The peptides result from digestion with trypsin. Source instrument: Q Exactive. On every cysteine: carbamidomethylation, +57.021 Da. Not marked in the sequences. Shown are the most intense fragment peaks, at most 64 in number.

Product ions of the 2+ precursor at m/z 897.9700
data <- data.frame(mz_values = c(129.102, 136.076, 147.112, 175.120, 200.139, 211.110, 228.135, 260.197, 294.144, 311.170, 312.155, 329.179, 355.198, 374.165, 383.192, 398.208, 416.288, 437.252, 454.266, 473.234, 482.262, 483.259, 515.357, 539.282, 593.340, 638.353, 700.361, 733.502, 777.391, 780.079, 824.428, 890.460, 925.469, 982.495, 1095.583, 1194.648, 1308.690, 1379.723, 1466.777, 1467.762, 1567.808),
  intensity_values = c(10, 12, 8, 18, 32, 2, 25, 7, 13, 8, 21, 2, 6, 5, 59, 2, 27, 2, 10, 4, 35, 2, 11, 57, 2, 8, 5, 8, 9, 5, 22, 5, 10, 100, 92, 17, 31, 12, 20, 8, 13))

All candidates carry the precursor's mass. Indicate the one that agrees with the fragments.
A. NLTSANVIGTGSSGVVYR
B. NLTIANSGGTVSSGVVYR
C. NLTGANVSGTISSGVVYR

A fits best. The b and y ion matches total 15 for A, 7 for B and 7 for C.

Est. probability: 99%
Assignments: 136.076 [immonium Y]; 175.120 [y1]; 200.139 [a2]; 211.110 [b2-17]; 228.135 [b2]; 311.170 [b3-18]; 312.155 [b3-17]; 329.179 [b3]; 374.165 [int. TSAN]; 398.208 [b4-18]; 437.252 [y3]; 539.282 [y11-18^2]; 593.340 [y5]; 700.361 [b7]; 824.428 [y8]; 925.469 [y9]; 982.495 [y10]; 1095.583 [y11]; 1194.648 [y12]; 1308.690 [y13]; 1379.723 [y14]; 1466.777 [y15]; 1567.808 [y16]